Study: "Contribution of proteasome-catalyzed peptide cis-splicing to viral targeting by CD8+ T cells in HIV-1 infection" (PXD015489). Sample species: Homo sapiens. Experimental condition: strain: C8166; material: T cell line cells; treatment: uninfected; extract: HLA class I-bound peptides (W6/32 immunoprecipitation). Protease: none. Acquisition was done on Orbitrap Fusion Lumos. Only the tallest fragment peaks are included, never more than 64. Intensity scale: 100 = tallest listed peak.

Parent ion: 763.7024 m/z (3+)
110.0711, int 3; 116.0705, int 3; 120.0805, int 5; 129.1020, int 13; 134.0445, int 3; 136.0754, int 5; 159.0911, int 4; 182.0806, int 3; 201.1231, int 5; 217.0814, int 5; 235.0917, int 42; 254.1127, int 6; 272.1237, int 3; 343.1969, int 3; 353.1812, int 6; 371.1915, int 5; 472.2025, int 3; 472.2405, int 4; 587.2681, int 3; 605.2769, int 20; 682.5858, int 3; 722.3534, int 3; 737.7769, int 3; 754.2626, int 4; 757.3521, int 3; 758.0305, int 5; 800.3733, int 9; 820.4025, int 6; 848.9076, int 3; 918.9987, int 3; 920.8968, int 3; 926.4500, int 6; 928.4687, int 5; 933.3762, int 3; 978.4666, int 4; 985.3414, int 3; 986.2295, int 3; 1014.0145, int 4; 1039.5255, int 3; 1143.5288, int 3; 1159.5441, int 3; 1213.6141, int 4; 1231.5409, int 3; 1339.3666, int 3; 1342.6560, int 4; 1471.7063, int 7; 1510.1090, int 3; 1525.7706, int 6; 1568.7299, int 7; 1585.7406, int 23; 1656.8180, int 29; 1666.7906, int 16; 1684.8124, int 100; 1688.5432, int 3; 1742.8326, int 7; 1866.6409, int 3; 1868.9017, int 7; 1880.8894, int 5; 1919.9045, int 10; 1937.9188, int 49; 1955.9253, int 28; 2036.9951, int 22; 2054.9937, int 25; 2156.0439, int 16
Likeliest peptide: KAQEDDLKWVEENVPSSVTD
Confidence: firm, 99%
Precursor error: +2.0 ppm
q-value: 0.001
Protein match: Transmembrane protein 87A (TMEM87A, Q8NBN3)
Position in protein: 512-531
Observed mass: 2288.085 Da
Order not fixed by the main ion series: K1-L7, W9-V10, P15-S16
Peak identities: 134.0445 y1, 159.0911 Imm-W, 201.1231 internal VT, 217.0814 y2-H2O, 235.0917 y2, 254.1127 internal PSS-H2O, 272.1237 internal PSS, 371.1915 internal VPSS, 472.2025 internal VEEN, 472.2405 internal DDLK, 587.2681 y6-H2O, 605.2769 y6, 800.3733 b7, 928.4687 b8, 978.4666 b17++, 1213.6141 b10, 1342.6560 b11, 1471.7063 b12, 1568.7299 b13-NH3, 1585.7406 b13, 1656.8180 a14, 1666.7906 b14-H2O, 1684.8124 b14, 1868.9017 b16, 1937.9188 b17-H2O, 1955.9253 b17, 2036.9951 b18-H2O, 2054.9937 b18, 2156.0439 b19